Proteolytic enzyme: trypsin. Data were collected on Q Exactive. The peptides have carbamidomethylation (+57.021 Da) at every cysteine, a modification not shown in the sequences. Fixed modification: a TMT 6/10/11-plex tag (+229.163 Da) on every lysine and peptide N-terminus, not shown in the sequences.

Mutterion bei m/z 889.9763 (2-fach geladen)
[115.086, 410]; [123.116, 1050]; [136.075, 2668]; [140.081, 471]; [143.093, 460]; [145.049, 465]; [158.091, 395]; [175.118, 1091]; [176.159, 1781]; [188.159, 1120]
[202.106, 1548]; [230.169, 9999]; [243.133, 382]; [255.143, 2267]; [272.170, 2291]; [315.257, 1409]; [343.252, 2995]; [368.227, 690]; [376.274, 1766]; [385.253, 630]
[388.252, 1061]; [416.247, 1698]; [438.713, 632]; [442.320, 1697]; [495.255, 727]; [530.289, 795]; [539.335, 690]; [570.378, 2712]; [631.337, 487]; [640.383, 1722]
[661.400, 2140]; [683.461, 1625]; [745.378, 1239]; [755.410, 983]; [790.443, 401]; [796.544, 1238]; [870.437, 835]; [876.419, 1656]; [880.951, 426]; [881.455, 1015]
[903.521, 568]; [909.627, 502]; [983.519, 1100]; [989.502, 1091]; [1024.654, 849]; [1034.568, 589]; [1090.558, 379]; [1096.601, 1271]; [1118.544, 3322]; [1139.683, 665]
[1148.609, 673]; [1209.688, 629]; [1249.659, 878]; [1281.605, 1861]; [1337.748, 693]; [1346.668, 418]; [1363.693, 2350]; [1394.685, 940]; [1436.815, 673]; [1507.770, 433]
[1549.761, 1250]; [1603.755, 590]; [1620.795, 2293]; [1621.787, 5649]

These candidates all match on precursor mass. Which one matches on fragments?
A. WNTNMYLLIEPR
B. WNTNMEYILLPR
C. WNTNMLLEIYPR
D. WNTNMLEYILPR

D - WNTNMLEYILPR. For the b and y ions, the match counts are 13 for A, 16 for B, 15 for C and 20 for D.

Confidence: 0.99
Peak labels:
* 136.075 = imm. Y
* 158.091 = y1-17
* 175.118 = y1
* 230.169 = cleaved tag
* 255.143 = y2-17
* 272.170 = y2
* 368.227 = y3-17
* 385.253 = y3
* 388.252 = a1
* 416.247 = b1
* 530.289 = b2
* 631.337 = b3
* 661.400 = y5
* 745.378 = b4
* 790.443 = y6
* 876.419 = b5
* 881.455 = precursor-17^2
* 903.521 = y7
* 989.502 = b6
* 1034.568 = y8
* 1118.544 = b7
* 1148.609 = y9
* 1249.659 = y10
* 1281.605 = b8
* 1346.668 = y11-17
* 1363.693 = y11
* 1394.685 = b9
* 1507.770 = b10